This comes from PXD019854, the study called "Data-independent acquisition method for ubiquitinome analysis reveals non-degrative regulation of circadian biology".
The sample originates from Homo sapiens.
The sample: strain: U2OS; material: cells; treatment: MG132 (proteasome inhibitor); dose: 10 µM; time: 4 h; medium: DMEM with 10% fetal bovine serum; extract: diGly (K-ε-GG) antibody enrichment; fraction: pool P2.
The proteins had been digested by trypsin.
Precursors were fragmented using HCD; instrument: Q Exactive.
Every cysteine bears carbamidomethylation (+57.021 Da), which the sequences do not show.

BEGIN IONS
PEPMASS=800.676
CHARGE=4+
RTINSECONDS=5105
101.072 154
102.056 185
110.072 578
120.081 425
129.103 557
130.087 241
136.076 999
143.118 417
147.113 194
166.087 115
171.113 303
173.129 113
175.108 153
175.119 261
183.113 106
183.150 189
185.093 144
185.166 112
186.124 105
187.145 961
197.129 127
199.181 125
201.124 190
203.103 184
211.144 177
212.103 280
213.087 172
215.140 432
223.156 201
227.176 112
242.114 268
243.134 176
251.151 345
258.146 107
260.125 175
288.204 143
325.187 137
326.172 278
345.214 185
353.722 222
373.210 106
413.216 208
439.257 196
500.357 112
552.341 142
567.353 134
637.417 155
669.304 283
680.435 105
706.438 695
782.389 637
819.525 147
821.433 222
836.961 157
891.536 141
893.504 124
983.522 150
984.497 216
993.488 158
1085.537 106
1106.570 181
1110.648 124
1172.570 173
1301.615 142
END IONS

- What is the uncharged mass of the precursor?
  3198.675 Da, the result of (m/z minus 1.00728) times 4.

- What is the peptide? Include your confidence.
  HLM[+15.9949]AAEIPNIKPDILIIESTYGTHIHEK
P(correct): 0.99

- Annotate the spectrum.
  imm Y (136.076), b7 (782.389), imm H (110.072), y1-H2O (129.103), b2 (251.151), b6 (669.304), internal PDI (326.172), y1-NH3 (130.087), y7 (821.433), y8 (984.497), y3 (413.216), a2 (223.156), internal PDIL (439.257), y1 (147.113), imm E (102.056), b10 (1106.570), y10 (1172.570), b9 (993.488), b15++ (836.961), y17++ (983.522), y11 (1301.615), internal PDILI (552.341), internal IPN (325.187), b16++ (893.504), y2-H2O (258.146), y9 (1085.537)

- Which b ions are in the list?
  b2, b6, b7, b9, b10, b15 and b16.

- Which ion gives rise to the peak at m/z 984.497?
  The m/z 984.497 peak is y8, meaning the last 8 residues (YGTHIHEK), charge 1+.

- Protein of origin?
  Cleavage and polyadenylation specificity factor subunit 3 (CPSF3, Q9UKF6), residues 187 to 214.